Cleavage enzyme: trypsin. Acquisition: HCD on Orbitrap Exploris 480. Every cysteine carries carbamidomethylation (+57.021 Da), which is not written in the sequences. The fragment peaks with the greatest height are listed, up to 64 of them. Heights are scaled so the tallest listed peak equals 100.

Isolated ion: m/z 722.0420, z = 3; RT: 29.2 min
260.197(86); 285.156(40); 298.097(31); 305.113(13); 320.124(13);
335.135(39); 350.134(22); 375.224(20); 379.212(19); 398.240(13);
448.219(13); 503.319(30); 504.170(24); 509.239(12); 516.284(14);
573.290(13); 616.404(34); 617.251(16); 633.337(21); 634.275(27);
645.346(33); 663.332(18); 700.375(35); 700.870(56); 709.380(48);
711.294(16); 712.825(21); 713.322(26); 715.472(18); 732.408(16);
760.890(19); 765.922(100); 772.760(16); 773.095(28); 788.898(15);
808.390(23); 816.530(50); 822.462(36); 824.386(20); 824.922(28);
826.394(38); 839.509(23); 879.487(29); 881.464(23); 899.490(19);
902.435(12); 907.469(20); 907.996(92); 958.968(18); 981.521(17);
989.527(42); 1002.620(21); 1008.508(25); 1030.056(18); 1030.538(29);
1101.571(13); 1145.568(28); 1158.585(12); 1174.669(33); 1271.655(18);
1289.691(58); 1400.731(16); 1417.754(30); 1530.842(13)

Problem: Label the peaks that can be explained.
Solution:
ion	m/z
y14++	765.922
y17++	907.996
y2	260.197
y12	1289.691
y13-NH3++	700.870
y13++	709.380
y18++	989.527
int(GNL)	285.156
int(YGN)	335.135
y15++	822.462
y13-H2O++	700.375
y5	616.404
y11	1174.669
y12++	645.346
y4	503.319
y13	1417.754
y16++	879.487
b5-NH3	504.170
b3	350.134
y9	1002.620
y3	375.224
y17-NH3++	899.490
y6	715.472
b6-NH3	617.251
y13-NH3	1400.731
int(GNLL)	398.240
y14	1530.842
int(YGNL)	448.219

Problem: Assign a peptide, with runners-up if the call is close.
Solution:
1) DAYGNLLQDGDSVTVIKDLK [99%]